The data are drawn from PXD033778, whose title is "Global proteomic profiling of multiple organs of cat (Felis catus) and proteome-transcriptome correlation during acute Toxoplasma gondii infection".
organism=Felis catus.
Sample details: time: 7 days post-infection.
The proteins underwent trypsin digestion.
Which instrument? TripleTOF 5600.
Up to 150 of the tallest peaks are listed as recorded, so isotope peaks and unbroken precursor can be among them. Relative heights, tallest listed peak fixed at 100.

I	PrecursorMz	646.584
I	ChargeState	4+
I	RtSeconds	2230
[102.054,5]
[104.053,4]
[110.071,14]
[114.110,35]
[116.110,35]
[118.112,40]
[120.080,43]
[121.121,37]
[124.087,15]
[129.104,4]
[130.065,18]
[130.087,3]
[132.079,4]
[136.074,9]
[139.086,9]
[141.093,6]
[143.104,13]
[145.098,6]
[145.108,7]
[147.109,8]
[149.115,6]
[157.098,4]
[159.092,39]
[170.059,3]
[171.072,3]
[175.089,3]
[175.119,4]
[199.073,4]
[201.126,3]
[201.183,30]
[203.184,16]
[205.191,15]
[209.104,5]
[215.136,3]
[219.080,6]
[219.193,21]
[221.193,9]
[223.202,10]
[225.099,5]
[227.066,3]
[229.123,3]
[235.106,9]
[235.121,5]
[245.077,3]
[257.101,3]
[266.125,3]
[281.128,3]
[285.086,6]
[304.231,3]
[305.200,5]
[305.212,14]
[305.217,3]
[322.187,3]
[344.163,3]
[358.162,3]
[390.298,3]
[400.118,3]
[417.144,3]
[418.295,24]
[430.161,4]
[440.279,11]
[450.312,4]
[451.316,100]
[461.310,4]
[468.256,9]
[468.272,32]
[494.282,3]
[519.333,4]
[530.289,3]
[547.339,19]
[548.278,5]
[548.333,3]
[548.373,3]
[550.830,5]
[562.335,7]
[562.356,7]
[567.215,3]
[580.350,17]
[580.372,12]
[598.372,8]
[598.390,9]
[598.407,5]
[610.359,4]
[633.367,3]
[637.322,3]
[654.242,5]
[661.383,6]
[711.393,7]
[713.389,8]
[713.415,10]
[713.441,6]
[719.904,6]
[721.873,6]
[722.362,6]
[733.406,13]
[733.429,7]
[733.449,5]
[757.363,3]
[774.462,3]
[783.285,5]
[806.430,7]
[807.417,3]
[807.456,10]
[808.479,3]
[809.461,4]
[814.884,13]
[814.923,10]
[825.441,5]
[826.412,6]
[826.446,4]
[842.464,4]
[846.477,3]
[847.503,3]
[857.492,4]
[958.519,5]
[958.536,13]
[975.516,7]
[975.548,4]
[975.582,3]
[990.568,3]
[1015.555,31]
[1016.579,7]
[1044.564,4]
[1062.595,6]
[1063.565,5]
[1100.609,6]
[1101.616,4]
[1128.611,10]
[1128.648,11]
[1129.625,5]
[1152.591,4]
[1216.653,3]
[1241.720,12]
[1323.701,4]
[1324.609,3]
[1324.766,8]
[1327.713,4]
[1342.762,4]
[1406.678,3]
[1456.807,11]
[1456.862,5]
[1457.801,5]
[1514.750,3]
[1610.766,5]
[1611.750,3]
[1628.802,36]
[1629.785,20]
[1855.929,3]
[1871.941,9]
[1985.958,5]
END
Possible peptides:
#1 (+304.21)-IEWLESHQDADIEDFK(+304.21) (prob. 99%)
Molecular formula: C102[13C]14H175N27[15N]2O37; Monoisotopic mass: 2582.3114 Da; Protein match: 78 kDa glucose-regulated protein (HSPA5, A0ABI7ZXH2); Measured neutral mass: 2582.307 Da; Order taken from the database: L4-E5, H7-Q8, A10-D11
Marked peaks: 451.316 y1, 118.112 reporter ion, 159.092 W immonium, 121.121 reporter ion, 1628.802 b11, 116.110 reporter ion, 114.110 reporter ion, 418.295 b1, 547.339 b2, 110.071 H immonium, 814.884 b11++, 713.415 y3, 598.390 y2, 733.429 b3, 1062.595 b6, 721.873 b9++, 825.441 y4-NH3, 1985.958 b14, 1610.766 b11-H2O, 826.446 y4-NH3 13C, 842.464 y4, 1044.564 b6-H2O, 430.161 QDAD internal, 975.548 b5, 1327.713 b8, 390.298 a1, 305.217 tag ion, 1611.750 b11-NH3, 358.162 DIE internal